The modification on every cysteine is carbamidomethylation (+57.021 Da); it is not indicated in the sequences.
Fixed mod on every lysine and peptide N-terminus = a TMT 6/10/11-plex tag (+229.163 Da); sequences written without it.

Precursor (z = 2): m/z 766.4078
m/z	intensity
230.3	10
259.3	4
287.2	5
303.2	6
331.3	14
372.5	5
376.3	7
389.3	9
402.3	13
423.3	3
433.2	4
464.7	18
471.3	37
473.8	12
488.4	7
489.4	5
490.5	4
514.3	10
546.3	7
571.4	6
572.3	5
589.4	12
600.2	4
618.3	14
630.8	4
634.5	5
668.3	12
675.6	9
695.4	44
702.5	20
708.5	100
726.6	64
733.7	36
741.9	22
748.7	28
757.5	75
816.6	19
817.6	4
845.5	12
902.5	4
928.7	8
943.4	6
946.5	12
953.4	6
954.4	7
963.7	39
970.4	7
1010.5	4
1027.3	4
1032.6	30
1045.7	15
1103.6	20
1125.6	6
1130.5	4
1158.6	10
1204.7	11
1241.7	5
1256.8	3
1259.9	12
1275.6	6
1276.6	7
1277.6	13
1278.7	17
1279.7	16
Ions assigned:
mz,ion
389.3,y3
488.4,y4
589.4,y5
702.5,y6
816.6,y8
963.7,y9
1130.5,y10
331.3,b1
402.3,b2
943.4,b7
1256.8,b10
259.3,y2-NH3
571.4,y5-H2O
1032.6,y10-H3PO4
1103.6,y11-H3PO4
471.3,b3-H3PO4
618.3,b4-H3PO4
675.6,b5-H3PO4
845.5,b7-H3PO4
1045.7,b9-H3PO4
1125.6,b9-H2O
1158.6,b10-H3PO4
1259.9,b11-H3PO4
303.2,a1
946.5,b8-H3PO4 or y9-NH3
757.5,precursor-H2O++
817.6,y8 13C
Peptide call: TAS(ph)FGGITVLTR, probability 99%
Elemental formula: C62[13C]4H112N16[15N]O22P
Theoretical neutral mass: 1530.8010 Da
Precursor error: +0.0 ppm
Bond coverage: 9 of 11
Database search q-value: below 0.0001
Protein match: cAMP-regulated phosphoprotein 21 (ARPP21, Q9UBL0)
Protein positions: 381-392
Taxon: Homo sapiens
Precursor neutral mass: 1530.801 Da
Order taken from the database: T11-R12

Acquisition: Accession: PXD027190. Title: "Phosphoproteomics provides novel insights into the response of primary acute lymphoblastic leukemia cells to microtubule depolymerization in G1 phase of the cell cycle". The sample was taken from Homo sapiens. Conditions of this sample: strain: ALL-5 primary acute lymphoblastic leukemia cells; material: cells (G1 phase, elutriated); health: acute lymphoblastic leukemia; medium: Iscove's Modified Dulbecco's Medium with supplements; extract: phosphopeptide enriched (TiO2 and Fe-NTA). The peptides come from proteins digested with trypsin. MS instrument: Orbitrap Fusion Lumos. Fragment masses are of low resolution, good to about 0.5 m/z.